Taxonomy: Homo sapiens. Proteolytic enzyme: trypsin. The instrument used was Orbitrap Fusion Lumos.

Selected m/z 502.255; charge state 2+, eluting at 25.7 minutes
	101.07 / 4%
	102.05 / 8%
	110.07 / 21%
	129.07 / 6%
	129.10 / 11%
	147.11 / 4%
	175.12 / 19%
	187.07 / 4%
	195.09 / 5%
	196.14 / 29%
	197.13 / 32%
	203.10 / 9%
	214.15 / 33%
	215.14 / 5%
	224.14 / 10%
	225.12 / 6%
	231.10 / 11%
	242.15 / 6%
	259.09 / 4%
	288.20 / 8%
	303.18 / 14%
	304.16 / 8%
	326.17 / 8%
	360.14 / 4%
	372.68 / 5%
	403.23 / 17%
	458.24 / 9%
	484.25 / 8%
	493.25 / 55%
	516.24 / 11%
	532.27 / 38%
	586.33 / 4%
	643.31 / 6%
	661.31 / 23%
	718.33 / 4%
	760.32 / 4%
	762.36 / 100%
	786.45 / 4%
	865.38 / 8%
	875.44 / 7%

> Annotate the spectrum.
101.07 is a1, 102.05 is immonium E, 175.12 is y1, 197.13 is int IT-H2O, 203.10 is int TE-CO, 214.15 is a2, 215.14 is int IT, 224.14 is b2-H2O, 225.12 is b2-NH3, 231.10 is int TE, 242.15 is b2, 259.09 is int EE, 304.16 is y2, 326.17 is b3-NH3, 360.14 is int TEE, 372.68 is y6-H2O++, 403.23 is y3, 493.25 is parent-H2O++, 532.27 is y4, 643.31 is y5-H2O, 661.31 is y5, 762.36 is y6

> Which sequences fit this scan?
1. QITEEVER (confidence 99%)

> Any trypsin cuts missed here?
Missed cleavages: none.

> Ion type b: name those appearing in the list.
b2.

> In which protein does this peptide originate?
Mitofusin-2 (MFN2, O95140), residues 421 to 428.